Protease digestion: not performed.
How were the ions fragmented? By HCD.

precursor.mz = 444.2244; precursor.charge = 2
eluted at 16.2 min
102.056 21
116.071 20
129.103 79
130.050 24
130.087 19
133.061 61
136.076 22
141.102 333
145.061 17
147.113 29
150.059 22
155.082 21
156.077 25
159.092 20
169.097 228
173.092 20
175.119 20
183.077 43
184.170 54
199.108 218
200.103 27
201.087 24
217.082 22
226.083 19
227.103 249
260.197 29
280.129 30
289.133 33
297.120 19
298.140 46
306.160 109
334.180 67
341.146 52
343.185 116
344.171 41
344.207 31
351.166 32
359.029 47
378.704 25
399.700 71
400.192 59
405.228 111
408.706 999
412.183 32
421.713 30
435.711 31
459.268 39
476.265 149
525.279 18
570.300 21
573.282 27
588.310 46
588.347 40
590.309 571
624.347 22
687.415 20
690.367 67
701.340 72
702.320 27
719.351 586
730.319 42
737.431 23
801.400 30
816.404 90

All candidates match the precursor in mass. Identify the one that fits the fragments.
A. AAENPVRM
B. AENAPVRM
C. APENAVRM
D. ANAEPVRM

It is C, APENAVRM. The b and y ion matches total 5 for A, 6 for B, 11 for C and 5 for D.

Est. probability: 0.99
Fragment annotation:
imm. E	102.056
a2	141.102
y1	150.059
b2	169.097
internal PE-CO	199.108
internal PE	227.103
b3-H2O	280.129
y2-NH3	289.133
b3	298.140
y2	306.160
internal PEN	341.146
y7-H2O++	399.700
y7-NH3++	400.192
y3	405.228
y7++	408.706
b4	412.183
precursor-NH3++	435.711
y4	476.265
y5-NH3	573.282
y5	590.309
y6-H2O	701.340
y6-NH3	702.320
y6	719.351
y7	816.404